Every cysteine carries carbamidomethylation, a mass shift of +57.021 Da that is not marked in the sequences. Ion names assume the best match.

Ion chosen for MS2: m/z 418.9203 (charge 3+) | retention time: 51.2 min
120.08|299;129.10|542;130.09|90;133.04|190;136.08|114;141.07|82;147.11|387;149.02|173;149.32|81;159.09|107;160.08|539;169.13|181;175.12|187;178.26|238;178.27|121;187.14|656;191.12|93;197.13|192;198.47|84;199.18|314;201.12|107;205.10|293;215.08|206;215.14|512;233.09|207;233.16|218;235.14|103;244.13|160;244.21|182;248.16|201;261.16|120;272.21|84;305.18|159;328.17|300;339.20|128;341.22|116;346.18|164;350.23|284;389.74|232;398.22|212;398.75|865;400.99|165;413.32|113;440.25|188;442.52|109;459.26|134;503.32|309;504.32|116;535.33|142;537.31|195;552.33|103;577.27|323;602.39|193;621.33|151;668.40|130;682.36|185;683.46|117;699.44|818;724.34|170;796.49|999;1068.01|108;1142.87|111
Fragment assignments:
147.11: y(1)
503.32: y(4)
602.39: y(5)
699.44: y(6)
350.23: y(6) 2+
796.49: y(7)
398.75: y(7) 2+
233.09: b(2)
346.18: b(3)
459.26: b(4)
129.10: y(1)-H2O
130.09: y(1)-NH3
341.22: y(6)-H2O 2+
389.74: y(7)-H2O 2+
215.08: b(2)-H2O
328.17: b(3)-H2O
205.10: a(2)
440.25: PVDK internal
537.31: PPVDK internal
Call: MTILPPVDKLK
ID confidence: almost certain
Alternatives: none
Monoisotopic mass: 1253.7417 Da
Cleavages seen: 7 of 10
From protein: Alanine aminotransferase 2 (Gpt2, Q8BGT5)
Residues: 494-504
Taxon: Mus musculus
Measured neutral mass: 1253.739 Da
Order taken from the database: M1-T2, D8-L10

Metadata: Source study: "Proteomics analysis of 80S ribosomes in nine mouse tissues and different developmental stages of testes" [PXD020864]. The sample under study is from Mus musculus. Sample details: material: liver; time: adult; extract: 80S ribosome (monosome) proteins. Protease used: trypsin. Note that the data were acquired on Orbitrap Fusion Lumos with HCD fragmentation.